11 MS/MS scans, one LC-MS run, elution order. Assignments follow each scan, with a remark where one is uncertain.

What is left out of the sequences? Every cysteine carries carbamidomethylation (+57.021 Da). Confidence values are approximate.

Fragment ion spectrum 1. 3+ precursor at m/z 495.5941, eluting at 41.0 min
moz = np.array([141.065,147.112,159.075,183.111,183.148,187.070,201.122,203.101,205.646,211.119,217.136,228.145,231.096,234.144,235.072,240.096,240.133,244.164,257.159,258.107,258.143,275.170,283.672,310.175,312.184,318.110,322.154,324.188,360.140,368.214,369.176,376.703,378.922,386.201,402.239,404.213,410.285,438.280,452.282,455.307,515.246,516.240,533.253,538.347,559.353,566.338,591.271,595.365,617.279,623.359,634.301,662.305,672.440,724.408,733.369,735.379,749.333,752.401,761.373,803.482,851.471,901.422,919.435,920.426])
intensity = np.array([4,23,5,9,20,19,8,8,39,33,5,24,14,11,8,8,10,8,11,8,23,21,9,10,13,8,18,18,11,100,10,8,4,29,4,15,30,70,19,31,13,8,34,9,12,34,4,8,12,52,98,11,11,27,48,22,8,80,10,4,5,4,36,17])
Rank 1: ARPIQGEVTEEQK (confidence 0.99)
Matched peaks:
* 147.112 = y1+
* 159.075 = GE-CO internal
* 183.111 = VT-H2O internal
* 187.070 = GE internal
* 201.122 = VT internal
* 203.101 = TE-CO internal
* 211.119 = b2-NH3+
* 228.145 = b2+
* 231.096 = TE internal
* 240.096 = EQ-H2O internal
* 257.159 = y2-H2O+
* 258.107 = EQ internal
* 258.143 = y2-NH3+
* 275.170 = y2+
* 283.672 = b5++
* 312.184 = b6++
* 360.140 = TEE internal
* 376.703 = b7++
* 386.201 = y3-H2O+
* 404.213 = y3+
* 410.285 = a4+
* 438.280 = b4+
* 515.246 = y4-H2O+
* 533.253 = y4+
* 538.347 = a5+
* 566.338 = b5+
* 595.365 = a6+
* 617.279 = y5-NH3+
* 623.359 = b6+
* 634.301 = y5+
* 724.408 = a7+
* 733.369 = y6+
* 735.379 = b7-NH3+
* 752.401 = b7+
* 851.471 = b8+
* 901.422 = y8-H2O+
* 919.435 = y8+

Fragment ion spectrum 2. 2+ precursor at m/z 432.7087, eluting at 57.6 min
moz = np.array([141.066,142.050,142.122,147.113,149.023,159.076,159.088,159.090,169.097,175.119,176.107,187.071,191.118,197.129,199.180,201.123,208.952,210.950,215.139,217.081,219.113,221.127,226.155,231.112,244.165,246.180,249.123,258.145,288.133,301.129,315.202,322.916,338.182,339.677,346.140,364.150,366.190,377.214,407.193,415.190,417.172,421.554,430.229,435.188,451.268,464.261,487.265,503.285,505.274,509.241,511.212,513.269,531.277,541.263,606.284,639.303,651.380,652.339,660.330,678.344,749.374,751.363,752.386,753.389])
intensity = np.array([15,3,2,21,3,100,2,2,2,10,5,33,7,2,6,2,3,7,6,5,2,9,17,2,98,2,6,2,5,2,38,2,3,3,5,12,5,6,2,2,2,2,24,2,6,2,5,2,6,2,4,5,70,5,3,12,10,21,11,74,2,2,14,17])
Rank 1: DAFTDAPK (confidence 0.99)
Matched peaks:
* 147.113 = y1+
* 159.076 = a2+
* 169.097 = AP internal
* 187.071 = b2+
* 191.118 = AF-CO internal
* 217.081 = TD internal
* 219.113 = AF internal
* 221.127 = FT-CO internal
* 226.155 = y2-H2O+
* 231.112 = FT-H2O internal
* 244.165 = y2+
* 249.123 = FT internal
* 315.202 = y3+
* 339.677 = y6++
* 346.140 = FTD-H2O internal
* 364.150 = FTD internal
* 366.190 = y7-H2O++
* 407.193 = a4+
* 417.172 = b4-H2O+
* 430.229 = y4+
* 435.188 = b4+
* 513.269 = y5-H2O+
* 531.277 = y5+
* 660.330 = y6-H2O+
* 678.344 = y6+

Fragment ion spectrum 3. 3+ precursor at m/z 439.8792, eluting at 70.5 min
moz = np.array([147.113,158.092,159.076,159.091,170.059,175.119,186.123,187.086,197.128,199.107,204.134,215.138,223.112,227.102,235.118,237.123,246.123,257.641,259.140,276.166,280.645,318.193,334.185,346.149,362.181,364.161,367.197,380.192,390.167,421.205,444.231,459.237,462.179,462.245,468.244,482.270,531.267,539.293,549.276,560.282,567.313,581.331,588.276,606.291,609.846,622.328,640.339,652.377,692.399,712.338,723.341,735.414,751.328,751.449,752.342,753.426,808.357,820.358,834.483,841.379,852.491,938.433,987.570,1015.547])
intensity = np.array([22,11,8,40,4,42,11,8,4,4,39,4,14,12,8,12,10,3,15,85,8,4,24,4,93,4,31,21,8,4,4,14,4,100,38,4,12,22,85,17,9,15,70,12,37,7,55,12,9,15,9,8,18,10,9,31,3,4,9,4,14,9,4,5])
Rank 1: ELHPEYSWTR (confidence 0.99)
Matched peaks:
* 158.092 = y1-NH3+
* 159.091 = imm(W)
* 175.119 = y1+
* 199.107 = PE-CO internal
* 215.138 = a2+
* 223.112 = y3-NH3++
* 227.102 = PE internal
* 235.118 = HP internal
* 259.140 = y2-NH3+
* 276.166 = y2+
* 346.149 = HPE-H2O internal
* 362.181 = b3-H2O+
* 364.161 = HPE internal
* 380.192 = b3+
* 390.167 = PEY internal
* 444.231 = y3-H2O+
* 459.237 = b4-H2O+
* 462.245 = y3+
* 531.267 = y4-H2O+
* 549.276 = y4+
* 588.276 = b5-H2O+
* 606.291 = b5+
* 712.338 = y5+
* 841.379 = y6+
* 938.433 = y7+
Probably co-isolated: TGIRPDLVTYGK, charge 3, m/z 440.58; its peaks: y1+ 147.113, b2+ 159.076, y2+ 204.134, y3+ 367.197, y4+ 468.244, y5+ 567.313, b6+ 640.339, b7+ 753.426, b8+ 852.491

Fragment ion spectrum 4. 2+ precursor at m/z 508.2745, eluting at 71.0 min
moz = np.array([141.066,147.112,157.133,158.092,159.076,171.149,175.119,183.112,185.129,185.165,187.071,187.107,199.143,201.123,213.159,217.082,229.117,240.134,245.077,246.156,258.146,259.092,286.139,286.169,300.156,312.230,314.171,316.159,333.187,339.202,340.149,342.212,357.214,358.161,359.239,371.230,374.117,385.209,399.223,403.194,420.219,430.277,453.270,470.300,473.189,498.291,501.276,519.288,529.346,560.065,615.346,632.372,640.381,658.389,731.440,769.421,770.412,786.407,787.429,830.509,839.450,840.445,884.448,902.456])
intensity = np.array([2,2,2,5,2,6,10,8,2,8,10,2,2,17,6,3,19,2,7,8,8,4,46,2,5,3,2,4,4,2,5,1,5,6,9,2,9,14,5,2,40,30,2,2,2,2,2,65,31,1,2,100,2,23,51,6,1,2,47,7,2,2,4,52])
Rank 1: IDEEVALAR (confidence 0.99)
Matched peaks:
* 158.092 = y1-NH3+
* 175.119 = y1+
* 201.123 = a2+
* 229.117 = b2+
* 246.156 = y2+
* 300.156 = EVA internal
* 340.149 = b3-H2O+
* 342.212 = y3-NH3+
* 358.161 = b3+
* 359.239 = y3+
* 374.117 = DEE internal
* 385.209 = y7-H2O++
* 430.277 = y4+
* 473.189 = DEEV internal
* 529.346 = y5+
* 640.381 = y6-H2O+
* 658.389 = y6+
* 769.421 = y7-H2O+
* 787.429 = y7+
* 884.448 = y8-H2O+
* 902.456 = y8+

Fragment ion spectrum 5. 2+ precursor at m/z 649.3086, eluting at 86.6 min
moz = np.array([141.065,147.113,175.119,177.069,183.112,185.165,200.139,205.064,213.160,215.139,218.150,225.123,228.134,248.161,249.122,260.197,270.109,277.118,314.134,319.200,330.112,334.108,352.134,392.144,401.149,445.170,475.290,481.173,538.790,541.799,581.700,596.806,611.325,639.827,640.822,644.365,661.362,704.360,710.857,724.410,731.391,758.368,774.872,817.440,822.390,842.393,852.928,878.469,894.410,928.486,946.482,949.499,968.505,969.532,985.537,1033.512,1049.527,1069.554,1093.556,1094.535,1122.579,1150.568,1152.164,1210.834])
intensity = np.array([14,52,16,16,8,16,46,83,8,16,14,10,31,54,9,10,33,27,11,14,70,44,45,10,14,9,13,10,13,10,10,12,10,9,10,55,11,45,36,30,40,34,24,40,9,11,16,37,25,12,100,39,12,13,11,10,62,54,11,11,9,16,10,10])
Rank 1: M(+15.99)GFEINDTNLK (confidence 0.99)
Matched peaks:
* 141.065 = b2-CH4SO+
* 147.113 = y1+
* 177.069 = a2+
* 205.064 = b2+
* 260.197 = y2+
* 352.134 = b3+
* 445.170 = NDTN internal
* 475.290 = y4+
* 481.173 = b4+
* 704.360 = y6+
* 817.440 = y7+
* 928.486 = y8-H2O+
* 946.482 = y8+
* 1093.556 = y9+
* 1150.568 = y10+

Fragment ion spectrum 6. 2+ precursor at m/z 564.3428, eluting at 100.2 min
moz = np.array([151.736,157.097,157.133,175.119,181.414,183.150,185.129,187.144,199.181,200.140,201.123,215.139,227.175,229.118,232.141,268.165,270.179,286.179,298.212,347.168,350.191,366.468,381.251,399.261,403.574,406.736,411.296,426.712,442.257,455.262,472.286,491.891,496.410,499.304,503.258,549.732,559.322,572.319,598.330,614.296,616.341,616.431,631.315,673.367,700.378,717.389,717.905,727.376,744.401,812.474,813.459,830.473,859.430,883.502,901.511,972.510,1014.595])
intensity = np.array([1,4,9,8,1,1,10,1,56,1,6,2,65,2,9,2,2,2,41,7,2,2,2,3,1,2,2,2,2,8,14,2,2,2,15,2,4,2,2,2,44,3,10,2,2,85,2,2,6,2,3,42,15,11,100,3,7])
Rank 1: ILALTGSPLSR (confidence 0.99)
Matched peaks:
* 157.133 = LA-CO internal
* 175.119 = y1+
* 185.129 = LA internal
* 187.144 = LT-CO internal
* 199.181 = a2+
* 201.123 = LS internal
* 215.139 = LT internal
* 227.175 = b2+
* 298.212 = b3+
* 350.191 = y7-H2O++
* 399.261 = LALT internal
* 406.736 = y8-H2O++
* 411.296 = b4+
* 442.257 = y9-H2O++
* 455.262 = y4-NH3+
* 472.286 = y4+
* 559.322 = y5+
* 598.330 = y6-H2O+
* 616.341 = y6+
* 717.389 = y7+
* 830.473 = y8+
* 883.502 = y9-H2O+
* 901.511 = y9+
* 1014.595 = y10+

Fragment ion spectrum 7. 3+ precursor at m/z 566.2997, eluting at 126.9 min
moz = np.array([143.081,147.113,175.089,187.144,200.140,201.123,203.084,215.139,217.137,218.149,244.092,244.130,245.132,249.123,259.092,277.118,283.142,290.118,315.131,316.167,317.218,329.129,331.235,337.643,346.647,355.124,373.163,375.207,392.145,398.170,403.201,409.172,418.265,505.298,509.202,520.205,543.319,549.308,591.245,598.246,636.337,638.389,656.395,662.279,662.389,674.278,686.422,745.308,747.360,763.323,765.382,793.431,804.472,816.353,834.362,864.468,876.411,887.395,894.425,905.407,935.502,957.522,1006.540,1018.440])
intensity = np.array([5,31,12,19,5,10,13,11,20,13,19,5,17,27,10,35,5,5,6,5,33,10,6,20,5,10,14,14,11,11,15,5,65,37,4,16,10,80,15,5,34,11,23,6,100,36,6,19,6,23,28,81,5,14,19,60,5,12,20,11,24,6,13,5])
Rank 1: AKLETLFEEMSSLAK (confidence 0.60) or VKLDSLFEEMSSLAK (confidence 0.40)
Different peptides fit this precursor.
Matched peaks for the first candidate:
* 147.113 = y1+
* 200.140 = b2+
* 201.123 = y2-NH3+
* 218.149 = y2+
* 331.235 = y3+
* 418.265 = y4+
* 505.298 = y5+
* 543.319 = b5+
* 636.337 = y6+
* 638.389 = b6-H2O+
* 656.395 = b6+
* 765.382 = y7+
* 876.411 = y8-H2O+
* 894.425 = y8+
Probably co-isolated: FEDQATAAAMLMTGIK, charge 3, m/z 566.61; its peaks: b2+ 277.118, y3+ 317.218, b3+ 392.145, b4+ 520.205, y5+ 549.308, b5+ 591.245, y6+ 662.389, b7+ 763.323, y7+ 793.431, b8+ 834.362, y8+ 864.468, y9+ 935.502, y10+ 1006.540

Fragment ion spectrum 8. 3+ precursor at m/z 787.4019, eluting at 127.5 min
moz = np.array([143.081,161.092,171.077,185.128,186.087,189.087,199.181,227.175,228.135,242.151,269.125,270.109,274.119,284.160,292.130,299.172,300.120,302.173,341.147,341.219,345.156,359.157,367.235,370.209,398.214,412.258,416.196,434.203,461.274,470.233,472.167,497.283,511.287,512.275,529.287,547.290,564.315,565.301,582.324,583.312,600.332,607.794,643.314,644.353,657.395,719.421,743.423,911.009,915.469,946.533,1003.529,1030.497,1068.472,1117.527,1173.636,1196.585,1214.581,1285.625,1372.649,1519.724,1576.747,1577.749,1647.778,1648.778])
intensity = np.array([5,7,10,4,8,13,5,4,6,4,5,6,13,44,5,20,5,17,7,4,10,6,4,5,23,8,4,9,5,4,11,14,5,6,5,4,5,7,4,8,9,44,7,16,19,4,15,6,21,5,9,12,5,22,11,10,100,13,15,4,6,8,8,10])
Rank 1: STLLNAIAGFSAPSDGDVFVGGHK (confidence 0.99)
Matched peaks:
* 161.092 = a2+
* 171.077 = b2-H2O+
* 185.128 = AI internal
* 186.087 = NA internal
* 189.087 = b2+
* 199.181 = LL-CO internal
* 227.175 = LL internal
* 228.135 = LN internal
* 242.151 = IAG internal
* 274.119 = GFS-H2O internal
* 284.160 = b3-H2O+
* 292.130 = GFS internal
* 299.172 = LNA internal
* 300.120 = PSD internal
* 302.173 = b3+
* 341.219 = LLN internal
* 370.209 = NAIA internal
* 398.214 = y4+
* 412.258 = LLNA internal
* 472.167 = PSDGD internal
* 497.283 = y5+
* 511.287 = b5-H2O+
* 512.275 = b5-NH3+
* 582.324 = b6-H2O+
* 583.312 = b6-NH3+
* 600.332 = b6+
* 607.794 = y12++
* 643.314 = y13++
* 644.353 = y6+
* 743.423 = y7+
* 915.469 = y9+
* 1030.497 = y10+
* 1117.527 = y11+
* 1214.581 = y12+
* 1285.625 = y13+
* 1372.649 = y14+
* 1519.724 = y15+
* 1576.747 = y16+
* 1577.749 = y16+ M+1
* 1647.778 = y17+
* 1648.778 = y17+ M+1

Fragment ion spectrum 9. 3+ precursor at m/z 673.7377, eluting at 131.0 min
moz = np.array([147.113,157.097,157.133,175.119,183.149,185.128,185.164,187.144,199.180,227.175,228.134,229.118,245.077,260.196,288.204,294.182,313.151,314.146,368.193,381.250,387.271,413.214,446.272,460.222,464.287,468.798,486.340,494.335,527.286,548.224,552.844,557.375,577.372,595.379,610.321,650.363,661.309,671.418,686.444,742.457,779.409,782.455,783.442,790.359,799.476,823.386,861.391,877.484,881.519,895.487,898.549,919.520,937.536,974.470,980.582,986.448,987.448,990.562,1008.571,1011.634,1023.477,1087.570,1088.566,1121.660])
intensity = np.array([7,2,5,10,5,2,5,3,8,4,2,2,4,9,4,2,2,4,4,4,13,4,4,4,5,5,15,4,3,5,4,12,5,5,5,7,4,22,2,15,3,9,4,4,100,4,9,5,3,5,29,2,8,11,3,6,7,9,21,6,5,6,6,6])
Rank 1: ILGPITIGDGALVGANAVVIR (confidence 0.99)
Matched peaks:
* 157.097 = VG internal
* 175.119 = y1+
* 199.180 = a2+
* 227.175 = b2+
* 228.134 = VGA internal
* 288.204 = y2+
* 314.146 = GANA internal
* 381.250 = b4+
* 387.271 = y3+
* 486.340 = y4+
* 494.335 = b5+
* 557.375 = y5+
* 577.372 = b6-H2O+
* 595.379 = b6+
* 671.418 = y6+
* 742.457 = y7+
* 782.455 = y8-NH3+
* 799.476 = y8+
* 881.519 = y9-NH3+
* 898.549 = y9+
* 919.520 = b10-H2O+
* 937.536 = b10+
* 980.582 = a11+
* 990.562 = b11-H2O+
* 1008.571 = b11+
* 1011.634 = y10+
* 1121.660 = b12+
Probably co-isolated: AIPTNFIQIDEEGFALSR, charge 3, m/z 674.35; its peaks: b2+ 185.128, y4+ 446.272, y6+ 650.363, y7+ 779.409, y9+ 1023.477

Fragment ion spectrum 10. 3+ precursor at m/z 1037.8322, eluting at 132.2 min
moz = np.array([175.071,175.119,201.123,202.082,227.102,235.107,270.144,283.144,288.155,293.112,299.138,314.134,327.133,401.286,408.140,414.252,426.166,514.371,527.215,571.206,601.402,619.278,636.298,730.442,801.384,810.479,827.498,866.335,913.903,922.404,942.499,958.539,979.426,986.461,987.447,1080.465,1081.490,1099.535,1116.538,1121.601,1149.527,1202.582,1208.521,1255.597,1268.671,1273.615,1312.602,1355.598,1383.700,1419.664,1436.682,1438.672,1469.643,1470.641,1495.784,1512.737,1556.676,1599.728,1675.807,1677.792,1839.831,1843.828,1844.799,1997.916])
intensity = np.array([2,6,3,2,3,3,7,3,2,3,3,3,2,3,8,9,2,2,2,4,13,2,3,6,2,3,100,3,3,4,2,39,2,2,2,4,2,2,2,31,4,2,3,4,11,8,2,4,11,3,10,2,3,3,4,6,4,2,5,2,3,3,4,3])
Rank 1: SSLSNFQTLHSAYYEDFYMPESLLLR (confidence 0.99)
Matched peaks:
* 175.071 = b2+
* 175.119 = y1+
* 201.123 = SL internal
* 202.082 = SN internal
* 227.102 = PE internal
* 235.107 = AY internal
* 270.144 = b3-H2O+
* 288.155 = b3+
* 293.112 = YE internal
* 299.138 = YY-CO internal
* 314.134 = PES internal
* 327.133 = YY internal
* 401.286 = y3+
* 408.140 = YED internal
* 414.252 = y7++
* 426.166 = DFY internal
* 514.371 = y4+
* 527.215 = AYYE internal
* 571.206 = YYED internal
* 601.402 = y5+
* 619.278 = b6-NH3+
* 636.298 = b6+
* 730.442 = y6+
* 810.479 = y7-NH3+
* 827.498 = y7+
* 913.903 = b16-NH3++
* 922.404 = b16++
* 958.539 = y8+
* 1121.601 = y9+
* 1202.582 = b11+
* 1255.597 = b12-H2O+
* 1268.671 = y10+
* 1273.615 = b12+
* 1383.700 = y11+
* 1419.664 = b13-NH3+
* 1436.682 = b13+
* 1512.737 = y12+
* 1599.728 = b14+
* 1675.807 = y13+
* 1843.828 = b16+

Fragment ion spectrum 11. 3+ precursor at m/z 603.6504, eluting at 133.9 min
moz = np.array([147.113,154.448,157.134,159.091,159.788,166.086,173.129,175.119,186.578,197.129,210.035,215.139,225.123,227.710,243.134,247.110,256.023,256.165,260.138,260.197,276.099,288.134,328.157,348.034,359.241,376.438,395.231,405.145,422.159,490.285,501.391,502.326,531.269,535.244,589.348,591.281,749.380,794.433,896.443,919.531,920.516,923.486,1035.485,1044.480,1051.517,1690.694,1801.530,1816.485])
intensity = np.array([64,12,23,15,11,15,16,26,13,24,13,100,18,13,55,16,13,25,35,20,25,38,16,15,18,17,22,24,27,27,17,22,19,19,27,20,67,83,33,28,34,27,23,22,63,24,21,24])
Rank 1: ELLGVVM(+15.99)QEYEEIIK (confidence 0.99)
Matched peaks:
* 147.113 = y1+
* 215.139 = a2+
* 225.123 = b2-H2O+
* 243.134 = b2+
* 256.165 = GVV internal
* 260.197 = y2+
* 395.231 = b4-H2O+
* 405.145 = M(+15.99)QE internal
* 502.326 = y4+
* 591.281 = y9-NH3++
* 794.433 = y6+
* 923.486 = y7+
* 1051.517 = y8+

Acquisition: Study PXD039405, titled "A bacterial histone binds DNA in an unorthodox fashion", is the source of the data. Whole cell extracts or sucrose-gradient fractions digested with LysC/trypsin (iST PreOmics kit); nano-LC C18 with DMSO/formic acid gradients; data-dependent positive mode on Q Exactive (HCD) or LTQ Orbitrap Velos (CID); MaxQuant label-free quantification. Recorded for this sample: organism: Bdellovibrio bacteriovorus; material: cells; extract: whole cell extract; method: Q Exactive, HCD, 120 min gradient. Proteins were proteolysed with trypsin. Fragment ions were generated by HCD.